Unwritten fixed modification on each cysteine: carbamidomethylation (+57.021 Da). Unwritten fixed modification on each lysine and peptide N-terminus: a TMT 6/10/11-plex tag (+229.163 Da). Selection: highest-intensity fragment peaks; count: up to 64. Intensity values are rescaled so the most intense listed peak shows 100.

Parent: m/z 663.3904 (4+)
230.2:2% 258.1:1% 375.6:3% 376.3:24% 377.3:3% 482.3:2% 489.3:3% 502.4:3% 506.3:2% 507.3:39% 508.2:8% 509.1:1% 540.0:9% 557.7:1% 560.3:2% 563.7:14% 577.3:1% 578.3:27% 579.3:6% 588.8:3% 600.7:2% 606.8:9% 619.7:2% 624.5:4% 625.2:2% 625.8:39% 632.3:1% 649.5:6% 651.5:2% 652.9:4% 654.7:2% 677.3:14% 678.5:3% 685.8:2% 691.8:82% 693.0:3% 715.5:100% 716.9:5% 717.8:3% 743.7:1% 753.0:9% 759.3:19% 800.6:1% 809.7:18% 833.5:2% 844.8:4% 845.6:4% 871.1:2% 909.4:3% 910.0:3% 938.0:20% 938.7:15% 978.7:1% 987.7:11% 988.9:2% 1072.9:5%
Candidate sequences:
  ILGVHTIGGVAGEAIAEGVVAMK	0.99
Precursor mass error: +1.2 ppm
Share of listed intensity explained: 36%
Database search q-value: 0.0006
Residues whose order the peaks leave open: I1-V10, E13-A14, A16-E17
Fragment annotation: 376.3 (y1) | 377.3 (y1 isotope) | 489.3 (y2-H2O) | 507.3 (y2) | 508.2 (y2 isotope) | 560.3 (y3-H2O) | 578.3 (y3) | 579.3 (y3 isotope) | 588.8 (b10++) | 624.5 (b11++) | 652.9 (b12++) | 677.3 (y4) | 678.5 (y4 isotope) | 753.0 (b14++) | 809.7 (b15++) | 833.5 (y6) | 909.4 (b17++) | 938.0 (b18++) | 987.7 (b19++)

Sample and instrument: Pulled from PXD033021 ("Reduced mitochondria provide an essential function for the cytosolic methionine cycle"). The sample comes from Paratrimastix pyriformis. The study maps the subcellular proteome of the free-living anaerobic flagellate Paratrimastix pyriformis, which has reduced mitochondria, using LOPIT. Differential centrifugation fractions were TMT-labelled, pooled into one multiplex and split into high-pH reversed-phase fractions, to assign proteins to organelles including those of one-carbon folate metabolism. Experimental condition: material: cells; tmt channels: differential centrifugation subcellular fractions (LOPIT). The sample was digested using trypsin. Instrument = Orbitrap Fusion; fragmentation = CID. Fragments were measured at unit resolution, so match them within 0.5 m/z.